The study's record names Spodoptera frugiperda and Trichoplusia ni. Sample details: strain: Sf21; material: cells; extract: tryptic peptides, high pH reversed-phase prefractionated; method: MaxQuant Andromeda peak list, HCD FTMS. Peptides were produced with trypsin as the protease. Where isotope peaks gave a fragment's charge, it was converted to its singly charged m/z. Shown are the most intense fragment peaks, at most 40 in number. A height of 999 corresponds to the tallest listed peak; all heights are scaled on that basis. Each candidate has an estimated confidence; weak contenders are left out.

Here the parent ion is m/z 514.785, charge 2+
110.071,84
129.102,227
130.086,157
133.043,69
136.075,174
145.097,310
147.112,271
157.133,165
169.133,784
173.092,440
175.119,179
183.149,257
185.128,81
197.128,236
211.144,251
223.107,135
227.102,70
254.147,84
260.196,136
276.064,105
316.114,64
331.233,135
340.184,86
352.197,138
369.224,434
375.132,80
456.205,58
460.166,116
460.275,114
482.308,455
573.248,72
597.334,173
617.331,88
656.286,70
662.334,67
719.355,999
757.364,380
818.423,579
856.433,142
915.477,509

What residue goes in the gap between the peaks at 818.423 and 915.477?
They sit 97.054 apart, and that matches proline (P) (residue mass 97.053).

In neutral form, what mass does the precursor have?
Take the m/z, subtract 1.00728, multiply what remains by 2, and you get 1027.555 Da.

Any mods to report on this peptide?
No, there is none to report.

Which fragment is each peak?
y_1+ +K: 147.112
y_2+ +L: 260.196
y_3+ +A: 331.233
y_4+ +E: 460.275
y_6+ +SD: 662.334
y_7+ +G: 719.355
y_8+ +V: 818.423
y_9+ +P: 915.477
b_2+ +LP: 211.144
y_1-H2O+: 129.102
y_1-NH3+: 130.086
a_2+: 183.149
internal-DEA: 316.114
internal-PVGSD: 456.205

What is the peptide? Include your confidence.
LPVGSDEALK (confidence 0.99)

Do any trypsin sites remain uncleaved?
Missed cleavages: none.

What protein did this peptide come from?
Elongator complex protein 1 (SFRICE_005014, A0A2H1VLT3, Spodoptera frugiperda), residues 1319 to 1328; the same sequence is also encoded elsewhere (other genes: 2).

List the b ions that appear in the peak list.
b2.

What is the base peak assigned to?
The signal at m/z 719.355 is annotated y_7+: the last 7 residues (GSDEALK), charge 1+.